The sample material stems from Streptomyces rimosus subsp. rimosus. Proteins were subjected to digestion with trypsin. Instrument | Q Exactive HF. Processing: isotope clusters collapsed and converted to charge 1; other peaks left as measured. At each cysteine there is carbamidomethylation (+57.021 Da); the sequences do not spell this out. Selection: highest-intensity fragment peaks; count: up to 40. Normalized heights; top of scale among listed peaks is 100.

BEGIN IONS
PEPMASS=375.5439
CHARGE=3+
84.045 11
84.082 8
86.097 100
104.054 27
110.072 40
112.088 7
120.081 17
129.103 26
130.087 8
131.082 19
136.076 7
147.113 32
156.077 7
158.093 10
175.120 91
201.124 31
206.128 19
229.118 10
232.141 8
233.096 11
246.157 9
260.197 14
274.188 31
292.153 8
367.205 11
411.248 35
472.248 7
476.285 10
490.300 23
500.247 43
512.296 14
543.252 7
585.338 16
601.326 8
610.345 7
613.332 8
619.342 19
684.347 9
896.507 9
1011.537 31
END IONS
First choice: LDRDITHVR, 0.99
Mods: none | Elemental formula: C47H81N17O15 | Monoisotopic mass: 1123.6098 Da | Intensity explained: 61% | Backbone bonds with an ion: 7 of 8
Marked peaks:
  86.097 immonium L/I
  110.072 immonium H
  112.088 immonium R-NH3
  158.093 y1-NH3
  175.120 y1
  201.124 a2
  206.128 y3++
  229.118 b2
  274.188 y2
  411.248 y3
  500.247 b4
  512.296 y4
  585.338 a5
  613.332 b5
  896.507 y7
  1011.537 y8